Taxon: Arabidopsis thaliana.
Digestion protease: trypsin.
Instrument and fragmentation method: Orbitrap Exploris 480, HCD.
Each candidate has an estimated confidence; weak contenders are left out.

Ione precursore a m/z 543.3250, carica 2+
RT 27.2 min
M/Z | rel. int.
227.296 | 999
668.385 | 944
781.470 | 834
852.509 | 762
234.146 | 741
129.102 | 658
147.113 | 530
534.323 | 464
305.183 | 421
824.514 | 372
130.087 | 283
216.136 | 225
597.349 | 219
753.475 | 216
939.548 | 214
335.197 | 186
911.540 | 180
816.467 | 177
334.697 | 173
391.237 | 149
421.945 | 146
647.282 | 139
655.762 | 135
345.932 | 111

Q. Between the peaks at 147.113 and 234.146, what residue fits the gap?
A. The gap is 87.033, which matches serine (S), residue mass 87.032.

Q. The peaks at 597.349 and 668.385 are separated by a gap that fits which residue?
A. The residue matching the gap of 71.036 is alanine (A), residue mass 71.037.

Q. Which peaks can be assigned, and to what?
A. 147.113 (y1+ +K), 234.146 (y2+ +S), 305.183 (y3+ +A), 816.467 (y9+), 597.349 (b6+), 668.385 (b7+ +A), 334.697 (b7++), 781.470 (b8+ +L), 391.237 (b8++), 852.509 (b9+ +A), 939.548 (b10+ +S), 129.102 (y1-H2O+), 130.087 (y1-NH3+), 216.136 (y2-H2O+), 753.475 (a8+), 824.514 (a9+), 534.323 (prec-H2O++)

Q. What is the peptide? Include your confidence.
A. LRGQAAALASK
Reliability: confident, 99%
Next best: -